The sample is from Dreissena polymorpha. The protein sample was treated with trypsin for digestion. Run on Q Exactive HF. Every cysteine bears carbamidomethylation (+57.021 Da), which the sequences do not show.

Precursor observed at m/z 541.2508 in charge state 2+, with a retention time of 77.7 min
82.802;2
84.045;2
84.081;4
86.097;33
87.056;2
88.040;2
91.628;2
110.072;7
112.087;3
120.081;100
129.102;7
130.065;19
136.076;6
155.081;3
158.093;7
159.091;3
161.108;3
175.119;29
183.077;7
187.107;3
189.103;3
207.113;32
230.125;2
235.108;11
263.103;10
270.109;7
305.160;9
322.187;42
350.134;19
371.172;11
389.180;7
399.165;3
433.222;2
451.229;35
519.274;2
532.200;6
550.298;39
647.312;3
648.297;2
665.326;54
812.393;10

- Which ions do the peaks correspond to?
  {"y1": 175.12, "y2": 322.19, "y3": 451.23, "y4": 550.30, "y5": 665.33, "y6": 812.39, "b2": 183.08, "b3": 270.11, "b5": 532.20, "y1-NH3": 158.09, "y2-NH3": 305.16, "y3-H2O": 433.22, "y5-H2O": 647.31, "y5-NH3": 648.30, "b4-H2O": 399.17, "a1": 84.05, "a2": 155.08, "SF-CO internal": 207.11, "SF internal": 235.11, "FD internal": 263.10, "SFD internal": 350.13, "immonium D": 88.04, "immonium R-NH3": 112.09, "immonium F": 120.08}

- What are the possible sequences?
  * [-17.0265]-QASFDVEFR (0.99)

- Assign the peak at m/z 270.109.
  m/z 270.109 is b3: the first 3 residues (QAS), charge 1+.

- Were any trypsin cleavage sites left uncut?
  The peptide contains none.

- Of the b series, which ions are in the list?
  b2, b3 and b5.

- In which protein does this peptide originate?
  Uncharacterized protein (DPMN_160272, A0A9D4EQW4), residues 36 to 44; the same sequence is also encoded elsewhere (other genes: 1).